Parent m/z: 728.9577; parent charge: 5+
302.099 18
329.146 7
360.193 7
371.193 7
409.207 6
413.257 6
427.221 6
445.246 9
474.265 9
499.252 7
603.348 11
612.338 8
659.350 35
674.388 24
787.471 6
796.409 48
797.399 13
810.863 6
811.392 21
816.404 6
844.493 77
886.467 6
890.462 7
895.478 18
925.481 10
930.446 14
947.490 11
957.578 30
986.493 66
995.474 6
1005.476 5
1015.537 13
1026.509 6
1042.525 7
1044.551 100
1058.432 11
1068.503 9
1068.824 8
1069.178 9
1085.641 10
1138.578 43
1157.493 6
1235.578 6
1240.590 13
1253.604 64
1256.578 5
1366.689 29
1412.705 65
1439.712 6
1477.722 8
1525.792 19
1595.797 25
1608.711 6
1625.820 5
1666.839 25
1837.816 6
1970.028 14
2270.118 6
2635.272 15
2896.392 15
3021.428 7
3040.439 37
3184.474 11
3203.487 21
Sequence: AAVPVYGSGGFTTYHDTHLATQLN(deam)GWVHGQGIER
Match probability: 90%
Modified residues: deamidation on N24 | Precursor mass error: +0.7 ppm | Intensity explained: 37% | Backbone bonds with an ion: 15 of 33 | Species: Streptomyces rimosus | Precursor neutral mass: 3639.752 Da | Order not fixed by the main ion series: A1-V5, G7-S8, G9-F11, T12-Y14, H15-H18, T21-Q22, G25-W26, G29-Q30, G31-R34
Annotated peaks: y4 (474.265) | y6 (659.350) | y7 (796.409) | y8 (895.478) | y10 (1138.578) | y11 (1253.604) | y12 (1366.689) | y14 (1595.797) | y15 (1666.839) | y16(2+) (890.462) | y20 (2270.118) | y23 (2635.272) | y26 (2896.392) | y28 (3040.439) | y29 (3203.487) | y29(3+) (1068.503) | y13-17 (1477.722) | b29-18 (3021.428) | internal PVY (360.193)

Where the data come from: The sample derives from Streptomyces rimosus subsp. rimosus. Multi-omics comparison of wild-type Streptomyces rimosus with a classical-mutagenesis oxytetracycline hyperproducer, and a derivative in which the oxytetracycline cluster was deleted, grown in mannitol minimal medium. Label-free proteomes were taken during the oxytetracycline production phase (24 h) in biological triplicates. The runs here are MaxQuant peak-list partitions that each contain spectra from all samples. The enzyme used for digestion was trypsin. Recorded on Q Exactive HF. Charge deconvolution was applied to those fragments whose charge was readable.